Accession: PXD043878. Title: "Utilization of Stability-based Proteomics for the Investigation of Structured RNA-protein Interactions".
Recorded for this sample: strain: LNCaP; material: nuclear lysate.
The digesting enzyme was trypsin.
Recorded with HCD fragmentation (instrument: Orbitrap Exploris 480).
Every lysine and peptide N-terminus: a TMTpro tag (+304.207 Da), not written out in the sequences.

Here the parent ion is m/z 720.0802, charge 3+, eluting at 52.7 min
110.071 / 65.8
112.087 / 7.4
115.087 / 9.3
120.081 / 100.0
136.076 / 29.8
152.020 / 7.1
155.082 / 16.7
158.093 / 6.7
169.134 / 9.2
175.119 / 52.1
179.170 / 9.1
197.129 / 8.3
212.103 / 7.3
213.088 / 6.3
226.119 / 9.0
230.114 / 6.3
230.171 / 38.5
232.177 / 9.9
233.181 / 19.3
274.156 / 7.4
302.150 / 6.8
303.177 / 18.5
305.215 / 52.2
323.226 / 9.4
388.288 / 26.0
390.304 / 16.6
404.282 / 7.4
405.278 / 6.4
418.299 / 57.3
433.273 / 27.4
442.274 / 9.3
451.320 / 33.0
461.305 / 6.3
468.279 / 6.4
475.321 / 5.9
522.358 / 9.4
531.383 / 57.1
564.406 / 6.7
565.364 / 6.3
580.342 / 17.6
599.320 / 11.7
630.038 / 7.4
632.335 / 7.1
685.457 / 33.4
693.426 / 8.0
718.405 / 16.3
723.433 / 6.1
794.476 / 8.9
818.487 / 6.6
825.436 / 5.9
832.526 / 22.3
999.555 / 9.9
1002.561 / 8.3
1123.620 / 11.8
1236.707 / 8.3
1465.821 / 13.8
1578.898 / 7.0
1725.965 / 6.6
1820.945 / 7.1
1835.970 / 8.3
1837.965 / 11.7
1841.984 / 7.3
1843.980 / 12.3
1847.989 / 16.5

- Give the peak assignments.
  112.087 [immonium R-NH3], 120.081 [immonium F], 158.093 [y1-NH3], 175.119 [y1], 303.177 [y2], 305.215 [cleaved tag], 405.278 [a1], 433.273 [b1], 580.342 [b2], 693.426 [b3], 794.476 [b4], 1123.620 [y6], 1236.707 [y7], 1465.821 [y9], 1578.898 [y10], 1725.965 [y11]

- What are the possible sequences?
  QFLTQLMQKEQR (99%)

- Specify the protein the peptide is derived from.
  Splicing factor 3A subunit 1 (SF3A1, Q15459), residues 180 to 191.

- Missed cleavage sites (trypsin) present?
  1 altogether: after K9.